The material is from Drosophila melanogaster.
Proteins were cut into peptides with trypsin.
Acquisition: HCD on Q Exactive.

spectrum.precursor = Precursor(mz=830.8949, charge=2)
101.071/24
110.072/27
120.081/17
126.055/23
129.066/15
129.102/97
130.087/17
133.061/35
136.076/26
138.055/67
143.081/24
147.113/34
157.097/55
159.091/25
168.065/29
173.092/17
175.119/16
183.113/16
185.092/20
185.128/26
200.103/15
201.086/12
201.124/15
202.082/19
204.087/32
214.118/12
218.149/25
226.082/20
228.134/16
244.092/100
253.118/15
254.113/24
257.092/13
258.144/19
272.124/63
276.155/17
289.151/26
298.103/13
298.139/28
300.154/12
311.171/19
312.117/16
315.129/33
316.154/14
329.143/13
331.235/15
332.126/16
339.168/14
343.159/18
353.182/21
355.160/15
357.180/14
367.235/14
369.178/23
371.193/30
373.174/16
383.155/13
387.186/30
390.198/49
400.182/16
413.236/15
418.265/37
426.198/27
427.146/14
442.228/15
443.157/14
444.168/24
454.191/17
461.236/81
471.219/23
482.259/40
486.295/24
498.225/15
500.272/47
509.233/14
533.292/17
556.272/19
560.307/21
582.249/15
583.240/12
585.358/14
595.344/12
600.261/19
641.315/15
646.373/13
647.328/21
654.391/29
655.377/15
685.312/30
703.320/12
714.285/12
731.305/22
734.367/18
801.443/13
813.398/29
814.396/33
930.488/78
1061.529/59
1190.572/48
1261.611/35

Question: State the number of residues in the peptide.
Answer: 16 amino acid residues.

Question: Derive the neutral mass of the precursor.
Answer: The neutral mass is 1659.775 Da, from (m/z − 1.00728) × 2.

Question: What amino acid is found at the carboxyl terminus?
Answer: The residue is lysine (K).

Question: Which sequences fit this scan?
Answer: GVDQAEMVPSSVANEK
How sure: secure
Other possibilities: none in contention

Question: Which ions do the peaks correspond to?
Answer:
y1 +K: 147.11
y2 +E: 276.16
y3 +N: 390.20
y4 +A: 461.24
y5 +V: 560.31
y7 +SS: 734.37
y9 +VP: 930.49
y10 +M: 1061.53
y11 +E: 1190.57
y12 +A: 1261.61
b2 +GV: 157.10
b3 +D: 272.12
b4 +Q: 400.18
b5 +A: 471.22
b6 +E: 600.26
b7 +M: 731.31
y1-NH3: 130.09
y2-H2O: 258.14
y3-NH3: 373.17
y8-NH3: 814.40
b3-H2O: 254.11
b4-NH3: 383.16
b5-NH3: 454.19
b6-H2O: 582.25
b6-NH3: 583.24
a2: 129.10
internal DQA: 315.13
internal QAE: 329.14
internal AEM: 332.13
internal VDQ: 343.16
internal VPSS: 371.19
internal PSSVA: 442.23
internal PSSVAN: 556.27
imm. Q: 101.07

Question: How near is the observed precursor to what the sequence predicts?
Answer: Referenced to the computed m/z of 830.8960, the error is -1.3 ppm.

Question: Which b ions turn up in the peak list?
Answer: b2, b3, b4, b5, b6 and b7.

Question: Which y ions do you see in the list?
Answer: y1, y2, y3, y4, y5, y7, y9, y10, y11 and y12.